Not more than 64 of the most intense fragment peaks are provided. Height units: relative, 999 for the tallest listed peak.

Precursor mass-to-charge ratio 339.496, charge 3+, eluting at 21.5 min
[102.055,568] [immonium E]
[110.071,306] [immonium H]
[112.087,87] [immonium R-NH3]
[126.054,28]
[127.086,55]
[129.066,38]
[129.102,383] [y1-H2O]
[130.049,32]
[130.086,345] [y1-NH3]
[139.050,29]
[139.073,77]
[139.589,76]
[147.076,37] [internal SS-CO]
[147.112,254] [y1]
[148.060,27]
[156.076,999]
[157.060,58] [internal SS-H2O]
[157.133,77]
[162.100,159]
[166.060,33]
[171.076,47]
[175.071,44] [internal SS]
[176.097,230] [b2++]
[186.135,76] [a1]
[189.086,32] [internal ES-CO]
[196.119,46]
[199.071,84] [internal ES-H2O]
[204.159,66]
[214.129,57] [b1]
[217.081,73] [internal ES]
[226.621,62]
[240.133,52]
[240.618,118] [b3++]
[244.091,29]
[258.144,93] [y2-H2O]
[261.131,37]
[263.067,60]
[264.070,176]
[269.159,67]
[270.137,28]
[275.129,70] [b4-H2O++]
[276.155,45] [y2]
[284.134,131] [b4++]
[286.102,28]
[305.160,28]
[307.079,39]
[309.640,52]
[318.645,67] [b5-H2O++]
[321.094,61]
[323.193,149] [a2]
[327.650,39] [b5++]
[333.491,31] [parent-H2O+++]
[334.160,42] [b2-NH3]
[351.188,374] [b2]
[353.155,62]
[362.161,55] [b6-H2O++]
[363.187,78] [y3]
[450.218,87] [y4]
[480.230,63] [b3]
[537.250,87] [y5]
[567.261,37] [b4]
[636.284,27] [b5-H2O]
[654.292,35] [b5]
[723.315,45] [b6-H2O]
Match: (cam)-RHESSSEK (80%); else RH(cam)ESSSEK (10%)
The site of the modification is ambiguous.
Protein's organism: Homo sapiens
Neutral mass: 1015.466 Da

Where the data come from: The sample analysed here came from Homo sapiens. Conditions of this sample: material: tape-stripped skin stratum corneum; clinical group: normal skin. The protease here was trypsin. Instrument: Q Exactive, HCD.